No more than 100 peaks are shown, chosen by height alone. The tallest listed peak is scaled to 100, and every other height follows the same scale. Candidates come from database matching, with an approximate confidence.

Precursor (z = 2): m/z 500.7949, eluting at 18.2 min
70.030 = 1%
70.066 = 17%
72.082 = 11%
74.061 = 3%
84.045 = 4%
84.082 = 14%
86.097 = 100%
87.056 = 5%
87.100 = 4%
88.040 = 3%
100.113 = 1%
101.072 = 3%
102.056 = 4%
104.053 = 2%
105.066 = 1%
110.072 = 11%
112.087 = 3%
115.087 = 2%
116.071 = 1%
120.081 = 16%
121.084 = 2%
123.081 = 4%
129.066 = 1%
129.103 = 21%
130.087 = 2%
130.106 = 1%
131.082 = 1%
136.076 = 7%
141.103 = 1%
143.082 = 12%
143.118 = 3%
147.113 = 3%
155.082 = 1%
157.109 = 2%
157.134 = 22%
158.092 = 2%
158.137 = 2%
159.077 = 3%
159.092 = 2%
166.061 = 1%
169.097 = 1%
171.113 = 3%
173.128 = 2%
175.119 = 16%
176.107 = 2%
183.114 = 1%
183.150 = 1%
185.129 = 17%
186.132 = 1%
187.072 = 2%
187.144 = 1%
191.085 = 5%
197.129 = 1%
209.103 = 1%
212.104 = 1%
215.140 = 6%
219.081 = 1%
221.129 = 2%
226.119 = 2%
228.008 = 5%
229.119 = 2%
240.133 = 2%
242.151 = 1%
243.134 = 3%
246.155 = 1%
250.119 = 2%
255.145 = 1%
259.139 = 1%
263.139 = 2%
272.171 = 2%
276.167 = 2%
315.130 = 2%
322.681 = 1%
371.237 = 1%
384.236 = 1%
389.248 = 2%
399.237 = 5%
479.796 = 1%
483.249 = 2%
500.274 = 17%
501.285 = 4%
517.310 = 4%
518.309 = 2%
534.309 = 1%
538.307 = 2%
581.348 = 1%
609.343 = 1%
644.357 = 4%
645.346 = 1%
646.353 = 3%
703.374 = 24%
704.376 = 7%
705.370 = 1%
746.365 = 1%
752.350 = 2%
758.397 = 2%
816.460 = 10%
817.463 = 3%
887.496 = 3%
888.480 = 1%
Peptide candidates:
1) LAIGEQLTR (prob. 99%)
PTMs: none | Theoretical neutral mass: 999.5713 Da | Error: +3.9 ppm | Matched intensity: 53% | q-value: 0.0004 | Taxon: Nitrospira moscoviensis | Order not shown by the fragments: none
Ion assignments: 175.119 = y1, 276.167 = y2, 389.248 = y3, 517.310 = y4, 646.353 = y5, 703.374 = y6, 816.460 = y7, 887.496 = y8, 185.129 = b2, 157.109 = y1-H2O, 158.092 = y1-NH3, 259.139 = y2-NH3, 371.237 = y3-H2O, 157.134 = a2, 143.118 = IG-CO internal, 159.077 = GE-CO internal, 171.113 = IG internal, 187.072 = GE internal, 187.144 = LT-CO internal, 197.129 = LT-H2O internal, 215.140 = LT internal, 242.151 = QL internal, 315.130 = GEQ internal, 74.061 = Imm-T, 84.045 = Imm-E-H2O, 86.097 = Imm-L/I, 101.072 = Imm-Q, 102.056 = Imm-E, 112.087 = Imm-R-NH3, 87.100 = Imm-L/I isotope, 158.137 = a2 isotope, 186.132 = b2 isotope, 518.309 = y4 isotope, 704.376 = y6 isotope, 817.463 = y7 isotope

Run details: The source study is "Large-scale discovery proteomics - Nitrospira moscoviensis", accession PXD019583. Sample origin: Nitrospira moscoviensis. Sample details: strain: M-1; genome: NZ_CP011801.1; material: cells; medium: NOB mineral salts medium with nitrite; setting: membrane bioreactor, steady state; extract: membrane protein fraction (DDM solubilised). The sample was digested using trypsin. Which instrument? Q Exactive.